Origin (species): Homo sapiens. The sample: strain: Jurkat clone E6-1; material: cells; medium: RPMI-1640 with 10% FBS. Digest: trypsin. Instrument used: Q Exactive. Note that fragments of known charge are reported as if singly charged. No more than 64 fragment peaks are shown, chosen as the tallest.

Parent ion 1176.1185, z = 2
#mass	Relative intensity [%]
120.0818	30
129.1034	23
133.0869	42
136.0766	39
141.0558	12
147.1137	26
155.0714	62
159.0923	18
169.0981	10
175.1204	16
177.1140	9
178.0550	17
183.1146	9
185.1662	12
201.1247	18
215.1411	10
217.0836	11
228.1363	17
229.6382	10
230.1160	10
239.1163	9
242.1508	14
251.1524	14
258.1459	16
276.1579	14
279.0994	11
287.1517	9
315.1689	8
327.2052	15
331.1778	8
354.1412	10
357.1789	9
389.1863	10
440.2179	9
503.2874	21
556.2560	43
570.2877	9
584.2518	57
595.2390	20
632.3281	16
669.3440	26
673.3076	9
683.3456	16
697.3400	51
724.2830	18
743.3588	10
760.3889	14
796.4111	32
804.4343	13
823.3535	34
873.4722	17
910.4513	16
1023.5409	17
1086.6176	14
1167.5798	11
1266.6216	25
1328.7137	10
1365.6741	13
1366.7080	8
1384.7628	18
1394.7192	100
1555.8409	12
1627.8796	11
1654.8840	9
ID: VMDTHLVNIQDVILQENLEK - secure, 99%
Mods: none | Elemental formula: C102H171N27O34S | Calculated monoisotopic mass: 2350.2202 Da | Mass error: +0.9 ppm | Share of listed intensity explained: 42% | Bonds covered: 13 of 19 | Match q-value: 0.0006 | From protein: TBC1 domain family member 5 (TBC1D5, Q92609) | Location: 612-631 | Observed mass: 2350.222 Da | Order not fixed by the main ion series: V1-H5, Q10-D11, N17-L18
Peaks accounted for: 147.1137 (y(1) +K), 276.1579 (y(2) +E), 503.2874 (y(4) +NL), 632.3281 (y(5) +E), 760.3889 (y(6) +Q), 873.4722 (y(7) +L), 1328.7137 (y(11)), 1555.8409 (y(13) +NI), 1654.8840 (y(14) +V), 584.2518 (b(5)), 697.3400 (b(6) +L), 796.4111 (b(7) +V), 910.4513 (b(8) +N), 1023.5409 (b(9) +I), 1266.6216 (b(11) +QD), 1365.6741 (b(12) +V), 683.3456 (b(12)(2+)), 129.1034 (y(1)-H2O), 258.1459 (y(2)-H2O), 743.3588 (y(6)-NH3), 556.2560 (a(5)), 669.3440 (a(6)), 327.2052 (int(LVN)), 354.1412 (int(DTH)), 357.1789 (int(IQD))